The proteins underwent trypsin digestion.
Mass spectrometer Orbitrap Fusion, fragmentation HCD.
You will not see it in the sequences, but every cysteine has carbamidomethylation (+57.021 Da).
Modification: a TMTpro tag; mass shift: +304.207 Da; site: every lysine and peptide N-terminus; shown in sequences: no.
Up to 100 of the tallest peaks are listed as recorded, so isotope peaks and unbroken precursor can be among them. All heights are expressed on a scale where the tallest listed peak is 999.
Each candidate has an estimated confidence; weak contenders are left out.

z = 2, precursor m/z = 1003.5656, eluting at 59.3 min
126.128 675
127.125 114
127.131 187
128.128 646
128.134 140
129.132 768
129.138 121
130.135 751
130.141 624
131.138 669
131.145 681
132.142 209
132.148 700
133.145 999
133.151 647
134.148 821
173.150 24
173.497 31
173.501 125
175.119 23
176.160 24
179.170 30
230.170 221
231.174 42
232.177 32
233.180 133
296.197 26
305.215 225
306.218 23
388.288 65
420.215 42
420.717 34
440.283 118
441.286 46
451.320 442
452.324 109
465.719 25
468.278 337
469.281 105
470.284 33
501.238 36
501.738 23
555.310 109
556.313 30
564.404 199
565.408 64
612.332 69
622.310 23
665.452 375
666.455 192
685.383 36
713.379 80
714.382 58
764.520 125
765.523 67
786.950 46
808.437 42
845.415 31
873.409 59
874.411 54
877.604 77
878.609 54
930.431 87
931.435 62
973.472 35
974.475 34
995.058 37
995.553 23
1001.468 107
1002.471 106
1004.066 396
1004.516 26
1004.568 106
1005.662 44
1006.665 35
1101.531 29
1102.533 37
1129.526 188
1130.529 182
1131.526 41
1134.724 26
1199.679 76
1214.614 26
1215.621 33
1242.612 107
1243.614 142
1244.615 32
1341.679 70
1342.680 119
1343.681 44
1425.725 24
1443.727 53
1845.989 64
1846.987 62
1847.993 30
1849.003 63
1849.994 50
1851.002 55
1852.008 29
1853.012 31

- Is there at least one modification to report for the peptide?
  No, there is none to report.

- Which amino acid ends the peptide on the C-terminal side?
  K (lysine).

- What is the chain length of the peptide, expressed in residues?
  13 amino acid residues.

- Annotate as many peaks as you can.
  tag reporter at 126.13 | tag reporter at 127.13 | tag reporter at 127.13 | tag reporter at 128.13 | tag reporter at 128.13 | tag reporter at 129.13 | tag reporter at 129.14 | tag reporter at 130.14 | tag reporter at 130.14 | tag reporter at 131.14 | tag reporter at 131.15 | tag reporter at 132.14 | tag reporter at 132.15 | tag reporter at 133.15 | tag reporter at 133.15 | tag reporter at 134.15 | cleaved tag at 305.22 | cleaved tag isotope at 306.22 | a1 at 440.28 | a1 isotope at 441.29 | y1 at 451.32 | y1 isotope at 452.32 | b1 at 468.28 | b1 isotope at 469.28 | b1 2nd isotope at 470.28 | b2 at 555.31 | b2 isotope at 556.31 | y2 at 564.40 | y2 isotope at 565.41 | b3 at 612.33 | y3 at 665.45 | y3 isotope at 666.46 | a4 at 685.38 | b4 at 713.38 | b4 isotope at 714.38 | y4 at 764.52 | y4 isotope at 765.52 | a5 at 845.42 | b5 at 873.41 | b5 isotope at 874.41 | y5 at 877.60 | y5 isotope at 878.61 | b6 at 930.43 | b6 isotope at 931.44 | a7 at 973.47 | a7 isotope at 974.48 | precursor-NH3++ at 995.06 | precursor-NH3++ isotope at 995.55 | b7 at 1001.47 | b7 isotope at 1002.47 | y6 at 1005.66 | y6 isotope at 1006.67 | a8 at 1101.53 | a8 isotope at 1102.53 | b8 at 1129.53 | b8 isotope at 1130.53 | b8 2nd isotope at 1131.53 | a9 at 1214.61 | a9 isotope at 1215.62 | b9 at 1242.61 | b9 isotope at 1243.61 | b9 2nd isotope at 1244.62 | b10 at 1341.68

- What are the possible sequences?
  1) YSGTCGAQLVTLK, almost certain, 99%

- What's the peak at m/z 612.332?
  Ion b3 is the peak at m/z 612.332: the first 3 residues (YSG), charge 1+.

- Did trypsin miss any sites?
  None were missed.